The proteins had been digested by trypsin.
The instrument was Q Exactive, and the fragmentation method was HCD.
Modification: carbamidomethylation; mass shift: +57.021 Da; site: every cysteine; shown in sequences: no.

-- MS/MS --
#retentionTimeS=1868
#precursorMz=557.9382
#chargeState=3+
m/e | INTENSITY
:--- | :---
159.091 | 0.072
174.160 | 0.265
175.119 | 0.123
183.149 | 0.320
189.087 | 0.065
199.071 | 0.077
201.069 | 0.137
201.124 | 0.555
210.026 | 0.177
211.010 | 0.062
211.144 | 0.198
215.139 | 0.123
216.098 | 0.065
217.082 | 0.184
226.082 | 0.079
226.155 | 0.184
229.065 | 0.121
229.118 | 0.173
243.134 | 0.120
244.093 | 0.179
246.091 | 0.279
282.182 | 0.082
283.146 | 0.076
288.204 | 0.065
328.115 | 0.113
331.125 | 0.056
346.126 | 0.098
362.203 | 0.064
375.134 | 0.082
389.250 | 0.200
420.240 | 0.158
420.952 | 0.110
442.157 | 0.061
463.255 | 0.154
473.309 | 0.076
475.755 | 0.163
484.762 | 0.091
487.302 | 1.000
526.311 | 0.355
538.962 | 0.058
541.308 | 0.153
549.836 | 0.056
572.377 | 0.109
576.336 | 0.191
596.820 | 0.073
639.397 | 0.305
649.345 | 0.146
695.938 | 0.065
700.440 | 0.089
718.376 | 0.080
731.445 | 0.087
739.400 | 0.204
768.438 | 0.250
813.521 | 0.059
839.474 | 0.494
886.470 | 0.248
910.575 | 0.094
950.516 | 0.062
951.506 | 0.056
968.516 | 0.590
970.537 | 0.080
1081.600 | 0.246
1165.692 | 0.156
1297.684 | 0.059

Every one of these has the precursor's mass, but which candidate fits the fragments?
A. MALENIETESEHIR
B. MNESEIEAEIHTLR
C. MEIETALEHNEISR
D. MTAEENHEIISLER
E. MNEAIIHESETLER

B, that is, MNESEIEAEIHTLR. Tally of matched b and y ions: 2 for A, 16 for B, 1 for C, 1 for D and 5 for E.

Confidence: 99%
Matched peaks:
* 175.119 = y1
* 288.204 = y2
* 389.250 = y3
* 526.311 = y4
* 639.397 = y5
* 768.438 = y6
* 839.474 = y7
* 420.240 = y7++
* 968.516 = y8
* 484.762 = y8++
* 1081.600 = y9
* 541.308 = y9++
* 1297.684 = y11
* 649.345 = y11++
* 246.091 = b2
* 375.134 = b3
* 950.516 = y8-H2O
* 475.755 = y8-H2O++
* 596.820 = y10-H2O++
* 229.065 = b2-NH3
* 328.115 = internal ESE-H2O
* 331.125 = internal NES
* 346.126 = internal ESE